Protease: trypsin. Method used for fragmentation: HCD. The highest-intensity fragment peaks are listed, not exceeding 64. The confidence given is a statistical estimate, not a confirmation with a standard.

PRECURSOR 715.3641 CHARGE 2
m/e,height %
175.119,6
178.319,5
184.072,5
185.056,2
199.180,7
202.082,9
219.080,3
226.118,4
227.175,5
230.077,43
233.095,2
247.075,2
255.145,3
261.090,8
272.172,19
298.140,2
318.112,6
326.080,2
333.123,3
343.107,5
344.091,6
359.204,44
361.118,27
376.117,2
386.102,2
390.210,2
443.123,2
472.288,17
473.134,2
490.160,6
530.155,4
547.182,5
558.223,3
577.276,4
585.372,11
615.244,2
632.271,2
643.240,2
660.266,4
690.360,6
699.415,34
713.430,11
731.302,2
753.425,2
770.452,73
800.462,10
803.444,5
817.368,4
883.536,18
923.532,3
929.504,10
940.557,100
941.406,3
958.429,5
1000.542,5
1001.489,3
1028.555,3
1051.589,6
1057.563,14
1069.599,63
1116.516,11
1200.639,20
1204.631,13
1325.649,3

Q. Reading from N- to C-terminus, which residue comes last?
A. It is arginine (R).

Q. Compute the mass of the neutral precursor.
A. Multiplying (m/z − 1.00728) by 2 gives a neutral mass of 1428.714 Da.

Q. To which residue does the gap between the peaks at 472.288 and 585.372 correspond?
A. Measured gap 113.084 versus residue mass 113.084: a match to leucine or isoleucine (L/I).

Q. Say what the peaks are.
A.
- y1, 175.12
- int LL-CO, 199.18
- a2, 202.08
- int DM-CO, 219.08
- int LL, 227.18
- b2, 230.08
- int ME-CO, 233.10
- int DM, 247.08
- y2-NH3, 255.15
- int ME, 261.09
- y2, 272.17
- int MEG, 318.11
- a3, 333.12
- b3-H2O, 343.11
- b3-NH3, 344.09
- y3, 359.20
- b3, 361.12
- int DME, 376.12
- y4, 472.29
- b4-NH3, 473.13
- b4, 490.16
- b5-NH3, 530.16
- b5, 547.18
- y5, 585.37
- a6, 632.27
- b6-NH3, 643.24
- b6, 660.27
- y6, 699.42
- b7, 731.30
- y7-NH3, 753.43
- y7, 770.45
- y8, 883.54
- y9-NH3, 923.53
- y9, 940.56
- b9-NH3, 941.41
- b9, 958.43
- y10-H2O, 1051.59
- y10, 1069.60
- y11, 1200.64

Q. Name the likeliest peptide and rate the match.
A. NDMEGLANLLSPR (high)

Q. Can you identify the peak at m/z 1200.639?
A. Peak at m/z 1200.639, assigned y11: the last 11 residues (MEGLANLLSPR), charge 1+.